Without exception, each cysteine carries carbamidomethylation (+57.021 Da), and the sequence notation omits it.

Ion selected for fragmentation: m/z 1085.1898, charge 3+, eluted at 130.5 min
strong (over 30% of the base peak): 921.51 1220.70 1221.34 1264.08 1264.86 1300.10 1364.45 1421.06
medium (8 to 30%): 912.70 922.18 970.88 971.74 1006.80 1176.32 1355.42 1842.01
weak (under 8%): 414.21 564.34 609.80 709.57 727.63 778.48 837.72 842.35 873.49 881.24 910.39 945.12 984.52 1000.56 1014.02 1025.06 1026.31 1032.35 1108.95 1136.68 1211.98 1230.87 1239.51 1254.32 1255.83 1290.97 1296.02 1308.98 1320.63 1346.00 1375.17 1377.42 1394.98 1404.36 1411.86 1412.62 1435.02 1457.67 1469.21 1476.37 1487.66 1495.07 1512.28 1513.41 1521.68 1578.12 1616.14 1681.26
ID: VSVQLEASPAFLAVPEKEQETYCICGN[+0.9840]GR
Chance of being right: 90%
Competing matches: none in contention
Chemical formula: C140H221N37O48S2
Error: +1.4 ppm
Intensity explained: 65%
Bond coverage: 13 of 28
Measured neutral mass: 3252.548 Da
Stretches of unproven order: S2-Q4, P9-A10, F11-L12, P15-K17, E18-T21, Y22-I24, C25-R29
Annotated peaks: 414.21: b4 | 564.34: y5 | 727.63: b7 | 912.70: y15-18(2+) | 921.51: y15(2+) | 970.88: y16(2+) | 1000.56: y8 | 1006.80: y17(2+) | 1136.68: y19(2+) | 1220.70: y21(2+) | 1264.08: y22(2+) | 1296.02: b13-18 | 1300.10: y23(2+) | 1346.00: b24(2+) | 1355.42: y24-18(2+) | 1364.45: y24(2+) | 1394.98: b14-18 | 1421.06: y25(2+) | 1487.66: y12 | 1578.12: y28(2+) | 1842.01: y15

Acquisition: The sample comes from Bos taurus. The sample: material: brain cortex; health: healthy; treatment: aged (16-24 years). The protease here was trypsin. Precursors were fragmented using CID; instrument: LTQ Orbitrap. Fragment m/z values are accurate only to about 0.5.